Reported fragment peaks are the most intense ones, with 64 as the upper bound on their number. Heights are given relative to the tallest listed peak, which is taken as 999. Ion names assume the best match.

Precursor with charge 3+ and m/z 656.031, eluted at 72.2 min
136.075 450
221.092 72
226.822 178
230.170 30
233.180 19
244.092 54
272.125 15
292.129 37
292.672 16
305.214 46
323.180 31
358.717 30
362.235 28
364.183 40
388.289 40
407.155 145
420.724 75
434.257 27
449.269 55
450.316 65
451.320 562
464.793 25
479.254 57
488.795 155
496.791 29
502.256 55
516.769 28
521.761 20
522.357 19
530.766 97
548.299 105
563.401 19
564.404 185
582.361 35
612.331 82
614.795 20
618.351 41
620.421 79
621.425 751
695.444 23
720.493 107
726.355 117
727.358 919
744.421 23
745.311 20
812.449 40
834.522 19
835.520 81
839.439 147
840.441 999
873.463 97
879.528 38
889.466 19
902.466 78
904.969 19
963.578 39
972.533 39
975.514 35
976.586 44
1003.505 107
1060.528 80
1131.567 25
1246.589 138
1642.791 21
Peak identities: 451.320 y1 | 564.404 y2 | 621.425 y3 | 720.493 y4 | 835.520 y5 | 963.578 y7 | 362.235 b1 | 449.269 b2 | 612.331 b3 | 727.358 b4 | 840.441 b5 | 1003.505 b6 | 1060.528 b7 | 1131.567 b8 | 1246.589 b9 | 812.449 a5 | 975.514 a6 | 221.092 internal-YG | 244.092 internal-GAD | 272.125 internal-DVG | 292.129 internal-YGA | 407.155 internal-YGAD | 136.075 immonium Y | 305.214 whole tag
Leading candidate: [+304.2071]-GSYDLYGADVGLK[+304.2071]
Certainty: secure
Runners-up: -
Molecular formula: C77[13C]14H142N16[15N]4O27
Calculated mass: 1965.0704 Da
Matched intensity: 71%
Precursor neutral mass: 1965.071 Da
Residues the ladder does not order: none

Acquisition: The sample material stems from Bdellovibrio bacteriovorus HD100. Sample conditions: strain: HD100 and K-12 MG1655; material: cell pellet; genotype: wild type; medium: Ca/HEPES buffer. Digest: trypsin. Measured on Orbitrap Fusion Lumos.